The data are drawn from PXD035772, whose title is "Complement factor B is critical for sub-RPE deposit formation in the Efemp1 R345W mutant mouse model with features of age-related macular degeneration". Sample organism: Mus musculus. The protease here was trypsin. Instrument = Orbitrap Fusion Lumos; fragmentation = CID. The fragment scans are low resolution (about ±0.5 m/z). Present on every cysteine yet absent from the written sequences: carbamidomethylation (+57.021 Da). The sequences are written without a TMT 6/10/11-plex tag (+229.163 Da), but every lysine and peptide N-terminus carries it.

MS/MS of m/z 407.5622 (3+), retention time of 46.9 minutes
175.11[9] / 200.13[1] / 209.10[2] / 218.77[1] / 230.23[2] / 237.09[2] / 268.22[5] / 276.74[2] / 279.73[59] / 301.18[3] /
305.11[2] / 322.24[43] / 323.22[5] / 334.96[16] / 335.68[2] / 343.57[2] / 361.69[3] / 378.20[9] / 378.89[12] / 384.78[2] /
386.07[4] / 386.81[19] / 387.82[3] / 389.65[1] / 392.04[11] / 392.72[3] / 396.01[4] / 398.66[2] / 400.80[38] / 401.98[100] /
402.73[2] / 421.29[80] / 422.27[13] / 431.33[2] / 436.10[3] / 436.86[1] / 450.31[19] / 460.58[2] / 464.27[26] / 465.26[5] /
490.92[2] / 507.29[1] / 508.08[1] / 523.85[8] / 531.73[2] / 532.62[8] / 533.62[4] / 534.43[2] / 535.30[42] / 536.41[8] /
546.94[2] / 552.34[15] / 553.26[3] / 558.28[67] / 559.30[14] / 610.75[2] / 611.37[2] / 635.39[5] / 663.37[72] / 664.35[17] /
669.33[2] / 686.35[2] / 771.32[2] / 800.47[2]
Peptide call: AYAQHVFR
Certainty: secure, 99%
Precursor error: -1.4 ppm
Matched intensity: 67%
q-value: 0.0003
Neutral mass: 1219.665 Da
Peak assignments: [(175.11, "y1+"), (322.24, "y2+"), (421.29, "y3+"), (558.28, "y4+"), (279.73, "y4++"), (686.35, "y5+"), (301.18, "b1+"), (464.27, "b2+"), (535.30, "b3+"), (663.37, "b4+"), (800.47, "b5+"), (400.80, "b5++"), (450.31, "b6++"), (523.85, "b7++"), (669.33, "y5-NH3+"), (392.04, "b5-H2O++ or b5-NH3++"), (422.27, "y3+ 13C"), (465.26, "b2+ 13C"), (536.41, "b3+ 13C"), (559.30, "y4+ 13C"), (664.35, "b4+ 13C")]